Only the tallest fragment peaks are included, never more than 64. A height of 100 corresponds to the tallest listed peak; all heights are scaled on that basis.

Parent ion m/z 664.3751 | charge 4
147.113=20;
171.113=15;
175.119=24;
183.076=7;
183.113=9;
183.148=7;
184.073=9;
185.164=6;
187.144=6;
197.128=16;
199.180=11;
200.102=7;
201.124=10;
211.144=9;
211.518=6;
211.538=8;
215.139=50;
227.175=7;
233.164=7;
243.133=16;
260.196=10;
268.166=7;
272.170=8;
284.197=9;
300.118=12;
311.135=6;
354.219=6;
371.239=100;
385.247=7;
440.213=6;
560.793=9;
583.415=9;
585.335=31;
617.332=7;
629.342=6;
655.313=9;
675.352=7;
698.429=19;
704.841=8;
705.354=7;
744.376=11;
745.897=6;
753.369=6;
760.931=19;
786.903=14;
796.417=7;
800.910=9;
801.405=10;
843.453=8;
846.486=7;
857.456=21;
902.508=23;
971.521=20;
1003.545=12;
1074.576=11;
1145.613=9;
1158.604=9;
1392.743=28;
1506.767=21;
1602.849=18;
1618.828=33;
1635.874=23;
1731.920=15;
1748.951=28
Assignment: GLLTPSTATLLLEAQAATGFLVDPVR, probable, 90%
Modified residues: none; Formula: C120H200N30O37; Neutral mass: 2653.471 Da; Order not fixed by the main ion series: G1-L2, P5-A17, G19-F20, V22-D23, P24-V25
Fragment ions:
147.113=20 = unknown;
171.113=15 = b2;
175.119=24 = y1;
183.076=7 = unknown;
183.113=9 = unknown;
183.148=7 = unknown;
184.073=9 = unknown;
185.164=6 = unknown;
187.144=6 = unknown;
197.128=16 = unknown;
199.180=11 = unknown;
200.102=7 = unknown;
201.124=10 = unknown;
211.144=9 = unknown;
211.518=6 = unknown;
211.538=8 = unknown;
215.139=50 = unknown;
227.175=7 = unknown;
233.164=7 = unknown;
243.133=16 = unknown;
260.196=10 = unknown;
268.166=7 = unknown;
272.170=8 = unknown;
284.197=9 = b3;
300.118=12 = unknown;
311.135=6 = unknown;
354.219=6 = y3-NH3;
371.239=100 = y3;
385.247=7 = b4;
440.213=6 = unknown;
560.793=9 = unknown;
583.415=9 = unknown;
585.335=31 = y5;
617.332=7 = unknown;
629.342=6 = unknown;
655.313=9 = unknown;
675.352=7 = unknown;
698.429=19 = y6;
704.841=8 = unknown;
705.354=7 = unknown;
744.376=11 = unknown;
745.897=6 = unknown;
753.369=6 = unknown;
760.931=19 = unknown;
786.903=14 = unknown;
796.417=7 = unknown;
800.910=9 = unknown;
801.405=10 = unknown;
843.453=8 = unknown;
846.486=7 = unknown;
857.456=21 = unknown;
902.508=23 = y8;
971.521=20 = unknown;
1003.545=12 = y9;
1074.576=11 = unknown;
1145.613=9 = unknown;
1158.604=9 = unknown;
1392.743=28 = unknown;
1506.767=21 = unknown;
1602.849=18 = unknown;
1618.828=33 = unknown;
1635.874=23 = unknown;
1731.920=15 = unknown;
1748.951=28 = unknown

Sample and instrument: The sample was sourced from Cricetulus griseus. Experimental condition: strain: CHO cells; material: cells; extract: membrane fraction. Protease: trypsin. Recorded on Q Exactive HF. These are deconvoluted peaks, so an ion of higher charge, the precursor included, can appear at its 1+ m/z.